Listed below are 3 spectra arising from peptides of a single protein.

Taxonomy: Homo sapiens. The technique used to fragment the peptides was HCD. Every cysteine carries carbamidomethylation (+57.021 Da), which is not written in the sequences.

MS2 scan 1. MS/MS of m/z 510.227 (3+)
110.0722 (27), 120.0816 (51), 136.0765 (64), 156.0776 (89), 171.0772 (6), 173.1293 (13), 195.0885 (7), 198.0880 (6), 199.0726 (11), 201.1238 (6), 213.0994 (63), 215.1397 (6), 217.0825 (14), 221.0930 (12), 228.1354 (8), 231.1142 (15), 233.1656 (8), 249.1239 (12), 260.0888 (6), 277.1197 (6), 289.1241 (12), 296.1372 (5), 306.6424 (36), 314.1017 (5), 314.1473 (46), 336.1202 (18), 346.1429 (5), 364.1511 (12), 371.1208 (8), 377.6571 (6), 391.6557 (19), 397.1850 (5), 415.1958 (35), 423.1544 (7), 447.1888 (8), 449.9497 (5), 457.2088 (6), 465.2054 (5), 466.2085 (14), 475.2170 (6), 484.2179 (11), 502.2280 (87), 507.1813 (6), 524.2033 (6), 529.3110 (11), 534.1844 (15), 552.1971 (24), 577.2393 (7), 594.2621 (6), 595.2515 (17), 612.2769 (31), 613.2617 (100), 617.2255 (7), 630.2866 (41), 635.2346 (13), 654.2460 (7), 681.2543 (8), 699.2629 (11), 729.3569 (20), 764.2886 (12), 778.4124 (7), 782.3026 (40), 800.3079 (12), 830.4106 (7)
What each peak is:
y1 156.0776
y2 213.0994
y3 314.1473
y4 415.1958
y5 502.2280
y6 630.2866
y7 729.3569
y8 830.4106
b2 221.0930
b3 336.1202
b4 423.1544
b5 552.1971
b6 699.2629
b7 800.3079
y2-H2O 195.0885
y3-H2O 296.1372
y4-H2O 397.1850
y5-H2O 484.2179
y6-H2O 612.2769
y6-NH3 613.2617
y6-H2O++ 306.6424
b5-H2O 534.1844
b6-H2O 681.2543
b7-H2O 782.3026
a5 524.2033
internal TV-CO 173.1293
internal SE-H2O 199.0726
internal TV 201.1238
internal SE 217.0825
internal VQ 228.1354
internal FT-H2O 231.1142
internal FT 249.1239
internal GDS 260.0888
internal EF 277.1197
internal SEF-H2O 346.1429
internal SEF 364.1511
immonium H 110.0722
immonium F 120.0816
immonium Y 136.0765
Candidate: YGDSEFTVQSTTGH
Conf.: 0.99

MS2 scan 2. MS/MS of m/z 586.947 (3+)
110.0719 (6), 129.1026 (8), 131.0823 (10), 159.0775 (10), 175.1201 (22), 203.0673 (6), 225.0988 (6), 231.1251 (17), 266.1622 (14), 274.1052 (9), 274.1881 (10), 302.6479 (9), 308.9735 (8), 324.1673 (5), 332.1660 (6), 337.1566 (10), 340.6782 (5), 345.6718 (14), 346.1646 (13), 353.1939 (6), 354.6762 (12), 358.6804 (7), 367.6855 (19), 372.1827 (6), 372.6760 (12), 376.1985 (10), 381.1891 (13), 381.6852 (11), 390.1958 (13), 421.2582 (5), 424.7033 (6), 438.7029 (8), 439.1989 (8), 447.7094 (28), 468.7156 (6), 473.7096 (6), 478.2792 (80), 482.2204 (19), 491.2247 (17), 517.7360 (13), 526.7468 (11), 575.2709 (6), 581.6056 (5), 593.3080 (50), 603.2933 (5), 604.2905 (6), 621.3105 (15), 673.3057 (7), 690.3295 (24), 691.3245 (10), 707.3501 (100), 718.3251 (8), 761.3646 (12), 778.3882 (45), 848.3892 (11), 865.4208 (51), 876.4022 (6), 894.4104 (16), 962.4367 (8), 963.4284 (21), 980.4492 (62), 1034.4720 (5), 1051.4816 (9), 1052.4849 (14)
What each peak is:
y1 175.1201
y2 274.1881
y3 421.2582
y4 478.2792
y5 593.3080
y6 707.3501
y7 778.3882
y8 865.4208
y9 980.4492
y10 1051.4816
b2 266.1622
b3 353.1939
b6 621.3105
b7++ 354.6762
b8++ 390.1958
b9 894.4104
b9++ 447.7094
b10++ 491.2247
b11 1052.4849
b11++ 526.7468
y8-NH3 848.3892
y8-NH3++ 424.7033
y9-H2O 962.4367
b6-NH3 604.2905
b6-NH3++ 302.6479
b7-H2O 690.3295
b7-NH3 691.3245
b7-H2O++ 345.6718
b7-NH3++ 346.1646
b8-H2O++ 381.1891
b8-NH3++ 381.6852
b9-H2O 876.4022
b9-H2O++ 438.7029
b9-NH3++ 439.1989
b10-H2O 963.4284
b10-H2O++ 482.2204
b11-H2O 1034.4720
b11-H2O++ 517.7360
internal SA-CO 131.0823
internal SA 159.0775
internal DS 203.0673
internal HS 225.0988
internal SAD 274.1052
immonium H 110.0719
Candidate: KHSGPNSADSANDGFVR
Conf.: 0.99

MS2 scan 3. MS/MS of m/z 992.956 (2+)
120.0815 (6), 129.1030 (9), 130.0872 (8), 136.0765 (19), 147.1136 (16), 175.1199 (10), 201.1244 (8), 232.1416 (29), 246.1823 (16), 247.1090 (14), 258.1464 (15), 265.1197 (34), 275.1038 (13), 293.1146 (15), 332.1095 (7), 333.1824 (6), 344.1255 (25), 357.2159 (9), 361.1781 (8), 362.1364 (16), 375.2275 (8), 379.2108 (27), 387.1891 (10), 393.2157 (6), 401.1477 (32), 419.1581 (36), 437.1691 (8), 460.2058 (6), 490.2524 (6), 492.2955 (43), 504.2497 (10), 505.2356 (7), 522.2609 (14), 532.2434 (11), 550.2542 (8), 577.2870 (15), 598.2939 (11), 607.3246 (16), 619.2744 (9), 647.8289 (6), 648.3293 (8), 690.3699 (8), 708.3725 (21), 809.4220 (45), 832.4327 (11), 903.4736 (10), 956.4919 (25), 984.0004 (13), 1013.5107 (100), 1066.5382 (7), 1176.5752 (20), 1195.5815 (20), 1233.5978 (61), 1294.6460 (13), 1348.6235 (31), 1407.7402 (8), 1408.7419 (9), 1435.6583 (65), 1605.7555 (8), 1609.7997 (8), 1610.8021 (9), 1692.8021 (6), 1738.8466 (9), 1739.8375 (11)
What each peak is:
y1 175.1199
y2 232.1416
y3 379.2108
y4 492.2955
y5 607.3246
y6 708.3725
y7 809.4220
y8 956.4919
y9 1013.5107
y10 1176.5752
y11 1233.5978
y12 1348.6235
y13 1435.6583
y15 1605.7555
y16 1692.8021
b2 293.1146
b4 437.1691
b5 550.2542
b2-H2O 275.1038
b3-H2O 362.1364
b4-H2O 419.1581
b5-H2O 532.2434
b6-H2O 619.2744
a2 265.1197
a5 522.2609
internal LS 201.1244
internal SGL 258.1464
immonium F 120.0815
immonium Y 136.0765
Candidate: EYSGLSDGYGFTTDLFGR
Conf.: 0.99

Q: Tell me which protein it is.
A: Heterogeneous nuclear ribonucleoprotein F (HNRNPF, P52597).

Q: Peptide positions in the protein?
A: KHSGPNSADSANDGFVR (98-114), EYSGLSDGYGFTTDLFGR (245-262), YGDSEFTVQSTTGH (276-289).

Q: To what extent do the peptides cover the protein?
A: Of the 415 residues in the protein, the peptides cover 49, or 12%.